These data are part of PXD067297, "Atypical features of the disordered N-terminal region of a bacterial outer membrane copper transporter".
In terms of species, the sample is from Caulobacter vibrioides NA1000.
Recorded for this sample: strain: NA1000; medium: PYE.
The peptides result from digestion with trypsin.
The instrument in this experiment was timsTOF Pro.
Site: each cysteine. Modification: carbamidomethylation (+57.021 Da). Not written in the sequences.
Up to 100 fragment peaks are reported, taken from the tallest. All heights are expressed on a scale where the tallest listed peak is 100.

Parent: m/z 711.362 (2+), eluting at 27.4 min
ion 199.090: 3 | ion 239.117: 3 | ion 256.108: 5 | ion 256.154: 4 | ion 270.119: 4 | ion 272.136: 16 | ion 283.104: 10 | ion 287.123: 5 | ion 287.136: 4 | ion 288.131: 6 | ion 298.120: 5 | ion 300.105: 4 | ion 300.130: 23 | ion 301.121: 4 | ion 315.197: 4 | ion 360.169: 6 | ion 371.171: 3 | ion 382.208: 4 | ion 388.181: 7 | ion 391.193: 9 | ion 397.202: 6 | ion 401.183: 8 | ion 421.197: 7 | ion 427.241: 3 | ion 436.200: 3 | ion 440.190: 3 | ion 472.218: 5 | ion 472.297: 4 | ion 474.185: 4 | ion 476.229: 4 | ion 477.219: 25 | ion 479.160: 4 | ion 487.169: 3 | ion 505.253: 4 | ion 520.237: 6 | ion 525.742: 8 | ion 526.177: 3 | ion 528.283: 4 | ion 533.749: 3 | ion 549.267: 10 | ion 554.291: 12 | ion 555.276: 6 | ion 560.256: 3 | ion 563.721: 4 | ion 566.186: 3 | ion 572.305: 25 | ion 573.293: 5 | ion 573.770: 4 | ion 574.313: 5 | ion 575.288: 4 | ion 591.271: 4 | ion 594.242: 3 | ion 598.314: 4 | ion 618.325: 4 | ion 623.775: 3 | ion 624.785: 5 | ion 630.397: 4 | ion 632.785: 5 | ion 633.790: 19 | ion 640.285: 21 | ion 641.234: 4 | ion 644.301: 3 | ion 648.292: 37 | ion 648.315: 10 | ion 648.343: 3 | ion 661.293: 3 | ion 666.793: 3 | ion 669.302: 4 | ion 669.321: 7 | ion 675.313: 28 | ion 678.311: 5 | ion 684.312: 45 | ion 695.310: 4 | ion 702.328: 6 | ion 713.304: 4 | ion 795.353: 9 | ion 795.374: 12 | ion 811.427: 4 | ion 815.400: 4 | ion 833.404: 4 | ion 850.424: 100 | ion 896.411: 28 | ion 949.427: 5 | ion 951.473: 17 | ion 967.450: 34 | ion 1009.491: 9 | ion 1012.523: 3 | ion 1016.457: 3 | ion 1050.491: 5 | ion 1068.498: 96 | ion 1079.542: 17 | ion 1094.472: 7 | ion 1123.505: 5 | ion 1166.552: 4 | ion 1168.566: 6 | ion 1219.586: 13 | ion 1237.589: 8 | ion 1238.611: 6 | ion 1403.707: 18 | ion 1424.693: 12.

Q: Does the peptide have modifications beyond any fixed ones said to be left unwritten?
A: Modifications to report: none.

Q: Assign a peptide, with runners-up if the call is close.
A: AIASQTPIYGMNR
Posterior probability: 99%
Also possible: -

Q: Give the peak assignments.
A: {"850.424": "y7", "572.305": "b6", "477.219": "y4", "640.285": "y5", "951.473": "y8", "1079.542": "y9", "272.136": "y2-NH3", "1219.586": "y11-H2O", "554.291": "b6-H2O", "1237.589": "y11", "388.181": "ASQT internal", "555.276": "b6-NH3", "287.136": "ASQ internal", "833.404": "y7-NH3", "1166.552": "y10"}

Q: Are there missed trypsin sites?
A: Zero missed sites.

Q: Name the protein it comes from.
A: NAD kinase (nadK, P58056), residues 59 to 71.